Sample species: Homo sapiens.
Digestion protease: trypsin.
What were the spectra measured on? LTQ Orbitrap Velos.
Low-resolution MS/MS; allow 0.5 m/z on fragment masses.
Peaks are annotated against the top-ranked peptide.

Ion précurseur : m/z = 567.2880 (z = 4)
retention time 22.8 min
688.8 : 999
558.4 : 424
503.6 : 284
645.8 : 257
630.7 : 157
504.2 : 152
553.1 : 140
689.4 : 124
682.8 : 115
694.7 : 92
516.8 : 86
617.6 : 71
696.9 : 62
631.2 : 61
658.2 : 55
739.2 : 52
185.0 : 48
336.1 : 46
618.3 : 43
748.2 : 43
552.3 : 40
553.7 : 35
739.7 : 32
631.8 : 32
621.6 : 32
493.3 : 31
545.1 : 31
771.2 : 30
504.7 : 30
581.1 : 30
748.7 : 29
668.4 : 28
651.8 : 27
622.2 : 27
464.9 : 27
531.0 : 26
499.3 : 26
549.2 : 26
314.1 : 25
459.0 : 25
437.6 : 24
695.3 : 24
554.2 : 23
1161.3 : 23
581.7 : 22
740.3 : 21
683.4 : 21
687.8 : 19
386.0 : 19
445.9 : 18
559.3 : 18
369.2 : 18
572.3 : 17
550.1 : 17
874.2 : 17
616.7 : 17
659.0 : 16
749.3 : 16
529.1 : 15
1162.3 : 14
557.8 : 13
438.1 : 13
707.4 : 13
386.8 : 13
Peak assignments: 503.6 y9^2, 553.1 y10^2, 668.4 y12^2, 696.9 y13^2, 694.7 y19^3, 185.0 b2, 658.2 b6, 771.2 b7, 516.8 b10^2, 630.7 b12^2, 645.8 y18-18^3, 688.8 y19-18^3 or y13-17^2, 659.0 b6 M+1
Match: ALESQELCGTEVPSVPEHGRK
Confidence in the match: 0.99
PTMs: none; Precursor mass error: +7.5 ppm; Explained intensity: 52%; Protein: Alpha-2-macroglobulin (A2M, P01023); Protein positions: 876-896; Protein's organism: Homo sapiens; Observed mass: 2265.123 Da; Specificity: one end was not made by the enzyme; Order not fixed by the main ion series: A1-L2, E3-E6, P13-K21